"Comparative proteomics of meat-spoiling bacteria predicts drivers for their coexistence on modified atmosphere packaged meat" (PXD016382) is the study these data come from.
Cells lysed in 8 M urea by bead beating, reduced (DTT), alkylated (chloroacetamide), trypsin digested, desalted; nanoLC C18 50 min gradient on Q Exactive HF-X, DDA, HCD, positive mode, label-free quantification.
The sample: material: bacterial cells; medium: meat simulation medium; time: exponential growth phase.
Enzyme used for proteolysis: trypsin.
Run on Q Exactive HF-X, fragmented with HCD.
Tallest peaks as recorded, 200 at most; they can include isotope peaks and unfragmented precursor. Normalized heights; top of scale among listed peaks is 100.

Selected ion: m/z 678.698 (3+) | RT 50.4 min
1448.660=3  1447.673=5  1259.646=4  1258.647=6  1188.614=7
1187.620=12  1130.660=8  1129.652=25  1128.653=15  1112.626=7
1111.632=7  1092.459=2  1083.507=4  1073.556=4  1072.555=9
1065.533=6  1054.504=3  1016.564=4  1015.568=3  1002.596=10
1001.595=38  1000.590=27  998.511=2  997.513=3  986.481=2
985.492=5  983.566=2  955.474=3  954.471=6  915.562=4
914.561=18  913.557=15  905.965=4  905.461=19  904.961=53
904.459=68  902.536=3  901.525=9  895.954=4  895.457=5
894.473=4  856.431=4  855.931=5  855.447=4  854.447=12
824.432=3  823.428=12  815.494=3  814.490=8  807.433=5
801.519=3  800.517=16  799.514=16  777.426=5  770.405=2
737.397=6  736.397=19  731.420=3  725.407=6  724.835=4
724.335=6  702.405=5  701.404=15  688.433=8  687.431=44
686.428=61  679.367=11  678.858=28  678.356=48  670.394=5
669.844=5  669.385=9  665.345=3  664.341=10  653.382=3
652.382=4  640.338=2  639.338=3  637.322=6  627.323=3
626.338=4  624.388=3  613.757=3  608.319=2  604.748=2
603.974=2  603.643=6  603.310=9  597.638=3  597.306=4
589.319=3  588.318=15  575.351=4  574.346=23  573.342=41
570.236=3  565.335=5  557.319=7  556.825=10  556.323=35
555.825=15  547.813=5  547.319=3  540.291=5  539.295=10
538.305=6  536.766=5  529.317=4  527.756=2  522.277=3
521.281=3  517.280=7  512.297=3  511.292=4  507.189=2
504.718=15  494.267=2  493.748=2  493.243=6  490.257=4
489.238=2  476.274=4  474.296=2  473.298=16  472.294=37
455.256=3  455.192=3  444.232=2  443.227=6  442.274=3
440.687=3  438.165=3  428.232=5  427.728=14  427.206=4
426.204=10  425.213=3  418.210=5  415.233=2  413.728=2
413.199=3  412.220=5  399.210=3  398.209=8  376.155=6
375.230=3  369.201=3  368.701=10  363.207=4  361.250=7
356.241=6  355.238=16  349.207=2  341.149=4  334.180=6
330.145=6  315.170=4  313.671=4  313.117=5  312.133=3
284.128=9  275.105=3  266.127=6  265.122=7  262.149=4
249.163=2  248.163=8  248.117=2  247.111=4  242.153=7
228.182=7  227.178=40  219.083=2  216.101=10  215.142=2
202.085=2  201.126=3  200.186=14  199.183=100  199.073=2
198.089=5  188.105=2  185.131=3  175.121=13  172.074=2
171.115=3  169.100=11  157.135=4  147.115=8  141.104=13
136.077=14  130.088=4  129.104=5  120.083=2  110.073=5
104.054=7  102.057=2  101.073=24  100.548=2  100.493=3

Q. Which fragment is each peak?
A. 147.115 = y1 | 248.163 = y2 | 361.250 = y3 | 476.274 = y4 | 639.338 = y5 | 736.397 = y6 | 368.701 = y6^2 | 823.428 = y7 | 412.220 = y7^2 | 954.471 = y8 | 1083.507 = y9 | 855.931 = y15^2 | 904.459 = y16^2 | 603.310 = y16^3 | 227.178 = b2 | 652.382 = b6 | 129.104 = y1-H2O | 130.088 = y1-NH3 | 895.457 = y16-H2O^2 | 199.183 = a2 | 624.388 = a6 | 376.155 = internal-PYD | 428.232 = internal-GDRV | 489.238 = internal-PYDL | 102.057 = E immonium | 104.054 = M immonium | 136.077 = Y immonium | 200.186 = a2 13C | 228.182 = b2 13C | 369.201 = y6^2 13C | 603.643 = y16^3 13C | 603.974 = y16^3 13C2 | 653.382 = b6 13C | 737.397 = y6 13C | 824.432 = y7 13C | 856.431 = y15^2 13C | 895.954 = y16-H2O^2 13C | 904.961 = y16^2 13C | 905.461 = y16^2 13C2 | 905.965 = y16^2 13C3 | 955.474 = y8 13C

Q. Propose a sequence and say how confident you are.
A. ILPGDRVTVEMSPYDLTK
Estimated probability: 0.99